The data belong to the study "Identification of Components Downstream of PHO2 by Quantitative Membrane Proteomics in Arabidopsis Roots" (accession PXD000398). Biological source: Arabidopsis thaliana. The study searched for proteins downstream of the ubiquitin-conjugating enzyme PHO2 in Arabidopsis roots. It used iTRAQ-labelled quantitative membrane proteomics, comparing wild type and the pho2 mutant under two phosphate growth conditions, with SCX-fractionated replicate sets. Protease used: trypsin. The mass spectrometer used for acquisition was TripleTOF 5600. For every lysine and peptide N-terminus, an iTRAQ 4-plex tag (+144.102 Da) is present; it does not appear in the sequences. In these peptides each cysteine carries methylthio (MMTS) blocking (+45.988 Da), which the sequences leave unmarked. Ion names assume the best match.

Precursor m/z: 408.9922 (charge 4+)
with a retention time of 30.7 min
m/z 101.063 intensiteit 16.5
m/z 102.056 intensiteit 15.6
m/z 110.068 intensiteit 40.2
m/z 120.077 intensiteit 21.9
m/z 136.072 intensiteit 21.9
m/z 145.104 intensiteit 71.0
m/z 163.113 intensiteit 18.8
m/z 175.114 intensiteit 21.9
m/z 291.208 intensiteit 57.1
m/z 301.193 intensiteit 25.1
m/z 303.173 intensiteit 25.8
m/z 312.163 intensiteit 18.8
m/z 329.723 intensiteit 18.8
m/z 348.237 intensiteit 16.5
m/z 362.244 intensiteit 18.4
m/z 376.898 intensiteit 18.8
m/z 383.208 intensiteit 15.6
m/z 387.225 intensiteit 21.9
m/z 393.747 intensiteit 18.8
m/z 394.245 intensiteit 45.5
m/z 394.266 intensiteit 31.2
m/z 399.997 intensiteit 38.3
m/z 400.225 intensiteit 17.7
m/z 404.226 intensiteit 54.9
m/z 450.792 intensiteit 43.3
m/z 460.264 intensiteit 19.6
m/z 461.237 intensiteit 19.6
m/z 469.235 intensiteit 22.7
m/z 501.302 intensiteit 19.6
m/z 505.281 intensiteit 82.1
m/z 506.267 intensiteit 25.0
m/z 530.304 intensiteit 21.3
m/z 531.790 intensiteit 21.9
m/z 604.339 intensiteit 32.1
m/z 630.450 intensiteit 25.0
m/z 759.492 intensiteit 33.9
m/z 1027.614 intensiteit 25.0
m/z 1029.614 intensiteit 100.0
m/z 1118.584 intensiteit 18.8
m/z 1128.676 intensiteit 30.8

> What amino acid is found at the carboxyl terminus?
R, that is, arginine.

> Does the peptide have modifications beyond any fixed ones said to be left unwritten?
No, none to report.

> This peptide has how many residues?
The peptide has 11 residues.

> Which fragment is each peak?
y2: 303.173
y3: 404.226
y4: 505.281
y5: 604.339
b3++: 329.723
b4++: 394.245
b5++: 450.792
b6: 1029.614
b7: 1128.676
a3: 630.450
int. KQE: 530.304

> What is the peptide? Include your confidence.
1. LKQELEVTTQR, 99%